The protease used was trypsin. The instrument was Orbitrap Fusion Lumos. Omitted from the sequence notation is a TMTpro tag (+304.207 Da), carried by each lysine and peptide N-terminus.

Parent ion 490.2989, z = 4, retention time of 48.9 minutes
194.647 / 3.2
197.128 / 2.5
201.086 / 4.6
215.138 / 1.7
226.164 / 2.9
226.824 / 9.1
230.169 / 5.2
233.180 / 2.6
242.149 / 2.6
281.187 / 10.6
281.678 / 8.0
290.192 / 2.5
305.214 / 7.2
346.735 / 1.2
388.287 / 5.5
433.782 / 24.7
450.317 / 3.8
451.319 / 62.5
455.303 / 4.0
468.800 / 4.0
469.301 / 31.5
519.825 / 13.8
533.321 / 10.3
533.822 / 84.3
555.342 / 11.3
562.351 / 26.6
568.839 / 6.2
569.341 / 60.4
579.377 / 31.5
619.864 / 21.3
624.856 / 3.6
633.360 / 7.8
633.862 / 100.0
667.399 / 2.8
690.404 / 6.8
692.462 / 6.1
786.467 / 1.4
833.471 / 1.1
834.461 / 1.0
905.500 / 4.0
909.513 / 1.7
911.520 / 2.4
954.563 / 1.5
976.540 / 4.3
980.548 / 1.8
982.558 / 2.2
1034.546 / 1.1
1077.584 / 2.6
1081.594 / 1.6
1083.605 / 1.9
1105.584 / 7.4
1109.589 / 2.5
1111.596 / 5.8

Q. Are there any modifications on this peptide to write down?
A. Negative.

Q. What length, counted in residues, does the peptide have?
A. The peptide is 9 residues long.

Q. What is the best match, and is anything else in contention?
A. EKAEAELQK [99%]

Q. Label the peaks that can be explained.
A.
mz,ion
201.086,int. AE
226.164,y1 2+
242.149,int. LQ
281.678,y2-NH3 2+
290.192,y2 2+
305.214,whole tag
346.735,y3 2+
433.782,b2 2+
451.319,y1
469.301,b3 2+
533.822,b4 2+
562.351,y2-NH3
569.341,b5 2+
579.377,y2
624.856,b6-H2O 2+
633.862,b6 2+
690.404,b7 2+
692.462,y3

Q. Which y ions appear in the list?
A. y1, y2 and y3.

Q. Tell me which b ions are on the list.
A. b2, b3, b4, b5, b6 and b7.

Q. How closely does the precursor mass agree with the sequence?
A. A theoretical m/z of 490.2989 puts the error at 0.0 ppm.